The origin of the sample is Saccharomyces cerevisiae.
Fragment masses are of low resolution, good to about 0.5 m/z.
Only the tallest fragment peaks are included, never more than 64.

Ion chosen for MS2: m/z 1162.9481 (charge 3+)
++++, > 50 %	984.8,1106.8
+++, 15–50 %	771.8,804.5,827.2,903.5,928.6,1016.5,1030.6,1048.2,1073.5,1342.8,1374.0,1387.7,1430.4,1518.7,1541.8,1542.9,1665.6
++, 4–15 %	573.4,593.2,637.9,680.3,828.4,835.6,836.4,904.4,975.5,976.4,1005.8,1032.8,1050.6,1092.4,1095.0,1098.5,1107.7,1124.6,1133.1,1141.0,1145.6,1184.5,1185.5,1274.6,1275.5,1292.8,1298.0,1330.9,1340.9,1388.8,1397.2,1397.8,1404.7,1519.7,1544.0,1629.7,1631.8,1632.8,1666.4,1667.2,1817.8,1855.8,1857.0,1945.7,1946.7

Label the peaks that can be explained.
y3 at 593.2 | y4 at 680.3 | y5 at 827.2 | y6 at 1184.5 | y9 at 1541.8 | y9^2+ at 771.8 | y10^2+ at 835.6 | y12^2+ at 928.6 | y13^2+ at 984.8 | y14^2+ at 1050.6 | y15^2+ at 1106.8 | y18^2+ at 1292.8 | b5 at 804.5 | b6 at 903.5 | b7 at 1016.5 | b8 at 1145.6 | b8^2+ at 573.4 | b9 at 1274.6 | b9^2+ at 637.9 | b10 at 1387.7 | b11 at 1518.7 | b12 at 1631.8 | b14 at 1817.8 | b19^2+ at 1330.9 | b20^2+ at 1404.7 | b6 isotope at 904.4 | b9 isotope at 1275.5 | b10 isotope at 1388.8 | b11 isotope at 1519.7 | y9 isotope at 1542.9 | b12 isotope at 1632.8

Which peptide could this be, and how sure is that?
{"(tmt)-LGEC(cam)DVIEEIMLGEQPFLK(tmt)FSGC(cam)K(tmt)": 0.99}

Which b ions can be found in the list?
b5, b6, b7, b8, b9, b10, b11, b12, b14, b19 and b20.

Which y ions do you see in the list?
y3, y4, y5, y6, y9, y10, y12, y13, y14, y15 and y18.

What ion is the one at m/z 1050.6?
The ion y14^2+ gives the peak at m/z 1050.6; it corresponds to the last 14 residues (MLGEQPFLKFSGCK), charge 2+.

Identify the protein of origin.
T-complex protein 1 subunit beta (CCT2, P39076), residues 337 to 360.